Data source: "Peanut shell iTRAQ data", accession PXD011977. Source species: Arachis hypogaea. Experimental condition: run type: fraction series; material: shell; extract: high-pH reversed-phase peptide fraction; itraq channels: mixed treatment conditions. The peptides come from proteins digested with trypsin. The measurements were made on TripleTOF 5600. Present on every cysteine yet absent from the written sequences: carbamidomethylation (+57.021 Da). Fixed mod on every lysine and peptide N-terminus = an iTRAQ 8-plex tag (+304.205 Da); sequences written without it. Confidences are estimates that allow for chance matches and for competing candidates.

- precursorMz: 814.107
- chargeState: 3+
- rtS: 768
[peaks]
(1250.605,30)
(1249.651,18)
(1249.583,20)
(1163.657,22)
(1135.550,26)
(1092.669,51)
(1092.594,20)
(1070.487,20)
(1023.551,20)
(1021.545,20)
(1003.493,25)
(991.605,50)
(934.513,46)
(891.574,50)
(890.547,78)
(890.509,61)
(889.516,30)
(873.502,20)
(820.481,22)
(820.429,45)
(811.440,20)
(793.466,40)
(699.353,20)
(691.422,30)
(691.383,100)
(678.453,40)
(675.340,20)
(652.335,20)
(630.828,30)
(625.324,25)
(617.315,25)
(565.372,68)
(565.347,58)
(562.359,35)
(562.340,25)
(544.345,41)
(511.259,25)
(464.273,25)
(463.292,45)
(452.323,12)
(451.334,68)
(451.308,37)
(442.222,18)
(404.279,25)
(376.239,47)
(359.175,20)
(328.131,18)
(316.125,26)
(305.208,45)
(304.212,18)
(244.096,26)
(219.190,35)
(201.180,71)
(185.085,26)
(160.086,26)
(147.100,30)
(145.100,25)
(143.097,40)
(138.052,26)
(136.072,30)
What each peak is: 451.31 y1 +K; 565.37 y2 +N; 678.45 y3 +L; 793.47 y4 +D; 890.51 y5 +P; 1092.59 y7 +TT; 562.36 b3 +ASV; 691.38 b4 +E; 820.43 b5 +E; 1135.55 b8 +NSN; 1249.58 b9 +N; 873.50 y5-NH3; 544.35 b3-H2O; 1003.49 b7-H2O; 316.13 int(NSN); 305.21 cleaved tag
Peptide: ASVEENSNNVTTPDLNK, 0.99
Chemical formula: C88[13C]14H170N28[15N]2O38 | Monoisotopic mass: 2439.2703 Da | Bond coverage: 11 of 16 | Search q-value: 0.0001 | Order not shown by the fragments: A1-V3, N6-N8